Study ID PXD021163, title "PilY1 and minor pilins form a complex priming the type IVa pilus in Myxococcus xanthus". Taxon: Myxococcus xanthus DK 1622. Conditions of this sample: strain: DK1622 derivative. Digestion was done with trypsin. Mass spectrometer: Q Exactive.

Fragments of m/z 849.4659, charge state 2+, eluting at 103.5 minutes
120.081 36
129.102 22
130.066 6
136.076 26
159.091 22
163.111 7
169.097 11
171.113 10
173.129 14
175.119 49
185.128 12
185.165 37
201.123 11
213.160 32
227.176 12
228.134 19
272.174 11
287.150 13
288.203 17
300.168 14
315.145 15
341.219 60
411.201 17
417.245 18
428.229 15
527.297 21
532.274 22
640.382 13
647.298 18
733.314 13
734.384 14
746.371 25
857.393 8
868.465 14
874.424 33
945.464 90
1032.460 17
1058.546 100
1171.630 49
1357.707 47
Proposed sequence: IVQWLLAQVDDELR - confident
Precursor error: +1.4 ppm | Backbone bonds with an ion: 12 of 13 | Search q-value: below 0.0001 | Protein match: DnaK family protein (MXAN_7025, Q1CWT5) | Organism: Myxococcus xanthus | Residues the ladder does not order: I1-V2
Fragment annotation: y1 = 175.119, y2 = 288.203, y3 = 417.245, y4 = 532.274, y5 = 647.298, y6 = 746.371, y7 = 874.424, y8 = 945.464, y9 = 1058.546, y10 = 1171.630, y11 = 1357.707, b2 = 213.160, b3 = 341.219, b4 = 527.297, b5 = 640.382, y7-NH3 = 857.393, y12-H2O^2 = 734.384, a2 = 185.165, internal-LA = 185.128, internal-LL = 227.176, internal-VQ = 228.134, internal-WL-CO = 272.174, internal-QW-CO = 287.150, internal-WL = 300.168, internal-QW = 315.145, internal-QWL = 428.229, Imm-W = 159.091